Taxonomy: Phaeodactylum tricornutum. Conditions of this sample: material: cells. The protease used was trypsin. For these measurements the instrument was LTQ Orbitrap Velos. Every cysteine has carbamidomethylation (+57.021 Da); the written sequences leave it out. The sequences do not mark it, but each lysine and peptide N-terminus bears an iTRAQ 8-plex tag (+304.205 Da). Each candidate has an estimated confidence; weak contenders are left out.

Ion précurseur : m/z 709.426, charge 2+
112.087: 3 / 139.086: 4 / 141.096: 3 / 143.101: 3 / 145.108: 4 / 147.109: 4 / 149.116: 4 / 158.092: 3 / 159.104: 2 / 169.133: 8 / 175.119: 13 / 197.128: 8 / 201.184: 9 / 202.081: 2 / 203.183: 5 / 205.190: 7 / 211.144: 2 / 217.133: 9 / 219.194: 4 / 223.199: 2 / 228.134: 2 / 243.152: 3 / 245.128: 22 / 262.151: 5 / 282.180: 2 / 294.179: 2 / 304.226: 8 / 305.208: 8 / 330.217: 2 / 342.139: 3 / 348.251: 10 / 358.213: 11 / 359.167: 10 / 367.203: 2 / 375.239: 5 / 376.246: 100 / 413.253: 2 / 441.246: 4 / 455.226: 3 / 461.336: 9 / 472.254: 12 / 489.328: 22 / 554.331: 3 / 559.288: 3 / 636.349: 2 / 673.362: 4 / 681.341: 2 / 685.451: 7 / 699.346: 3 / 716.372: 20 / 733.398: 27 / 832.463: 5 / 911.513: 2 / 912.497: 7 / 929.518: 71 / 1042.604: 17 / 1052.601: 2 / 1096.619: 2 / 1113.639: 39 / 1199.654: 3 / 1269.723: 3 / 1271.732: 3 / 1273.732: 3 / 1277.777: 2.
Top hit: AIPVPFLNSR - 99%
Calculated mass: 1416.8396 Da
Explained intensity: 72%
Bonds covered: 7 of 9
Species: Phaeodactylum tricornutum
Measured neutral mass: 1416.837 Da
Residues whose order the peaks leave open: F6-N8
Marked peaks: y1+ 175.119 | y2+ 262.151 | y5+ 636.349 | y6+ 733.398 | y6++ 367.203 | y7+ 832.463 | y8+ 929.518 | y9+ 1042.604 | b1+ 376.246 | b2+ 489.328 | b4+ 685.451 | y1-NH3+ 158.092 | y2-NH3+ 245.128 | y3-NH3+ 359.167 | y4-NH3+ 472.254 | y6-NH3+ 716.372 | y8-H2O+ 911.513 | y8-NH3+ 912.497 | a1+ 348.251 | a2+ 461.336 | PV-CO internal 169.133 | PV internal 197.128 | NS internal 202.081 | IP internal 211.144 | LN internal 228.134 | PVP internal 294.179 | PFL internal 358.213 | PVPF internal 441.246 | PVPFL internal 554.331 | PFLNS internal 559.288 | Imm-R-NH3 112.087